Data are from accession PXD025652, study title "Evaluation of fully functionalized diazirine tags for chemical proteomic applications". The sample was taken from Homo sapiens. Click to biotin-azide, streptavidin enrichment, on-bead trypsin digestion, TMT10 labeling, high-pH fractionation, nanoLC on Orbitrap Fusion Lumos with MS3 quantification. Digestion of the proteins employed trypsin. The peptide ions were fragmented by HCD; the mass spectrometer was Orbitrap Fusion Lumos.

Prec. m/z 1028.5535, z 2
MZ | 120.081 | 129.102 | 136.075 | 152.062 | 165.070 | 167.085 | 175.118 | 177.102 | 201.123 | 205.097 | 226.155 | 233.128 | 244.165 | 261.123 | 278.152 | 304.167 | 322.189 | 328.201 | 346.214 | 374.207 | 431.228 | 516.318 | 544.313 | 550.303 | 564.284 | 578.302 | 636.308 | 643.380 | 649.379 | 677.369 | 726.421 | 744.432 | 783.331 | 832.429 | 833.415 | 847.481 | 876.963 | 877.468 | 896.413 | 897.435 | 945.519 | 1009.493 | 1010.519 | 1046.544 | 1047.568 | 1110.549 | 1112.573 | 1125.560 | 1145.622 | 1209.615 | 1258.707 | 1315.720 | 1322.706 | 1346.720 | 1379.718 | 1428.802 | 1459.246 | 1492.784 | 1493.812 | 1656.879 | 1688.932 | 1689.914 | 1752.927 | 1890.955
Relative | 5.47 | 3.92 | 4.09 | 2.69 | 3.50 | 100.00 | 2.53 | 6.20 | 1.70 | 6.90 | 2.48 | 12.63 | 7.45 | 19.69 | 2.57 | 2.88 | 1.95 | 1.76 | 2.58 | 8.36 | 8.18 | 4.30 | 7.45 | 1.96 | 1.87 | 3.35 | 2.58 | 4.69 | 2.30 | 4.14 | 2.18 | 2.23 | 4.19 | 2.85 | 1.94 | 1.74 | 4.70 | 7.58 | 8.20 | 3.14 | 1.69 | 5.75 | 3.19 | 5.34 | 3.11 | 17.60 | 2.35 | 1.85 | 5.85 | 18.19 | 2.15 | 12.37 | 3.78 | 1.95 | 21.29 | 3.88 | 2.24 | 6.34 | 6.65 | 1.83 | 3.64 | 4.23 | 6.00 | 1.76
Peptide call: GFVPYIGIVTILM(ox)NDYPK
Assignment confidence: good, 90%
Mass error: +8.4 ppm; Explained intensity: 50%; Bond coverage: 12 of 17; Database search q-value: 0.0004; Taxon: Homo sapiens; Precursor neutral mass: 2055.092 Da; Order taken from the database: G1-F2, P4-Y5, N14-Y16, P17-K18
Interpreted peaks:
- imm. F, 120.08
- y1-H2O, 129.10
- imm. Y, 136.08
- a2, 177.10
- b2, 205.10
- y2-H2O, 226.16
- y2, 244.17
- b3, 304.17
- internal PYI, 374.21
- internal PYIG, 431.23
- internal PYIGI, 544.31
- b5, 564.28
- y5, 636.31
- internal PYIGIV, 643.38
- b6, 677.37
- y6, 783.33
- b8, 847.48
- y15²⁺, 876.96
- y15²⁺+i, 877.47
- y7, 896.41
- y8, 1009.49
- b10, 1047.57
- y9, 1110.55
- y10-CH4SO, 1145.62
- y10, 1209.62
- y11-CH4SO, 1258.71
- y12-CH4SO, 1315.72
- y11, 1322.71
- y12, 1379.72
- y13-CH4SO, 1428.80
- y13, 1492.78
- y15-CH4SO, 1688.93
- y15, 1752.93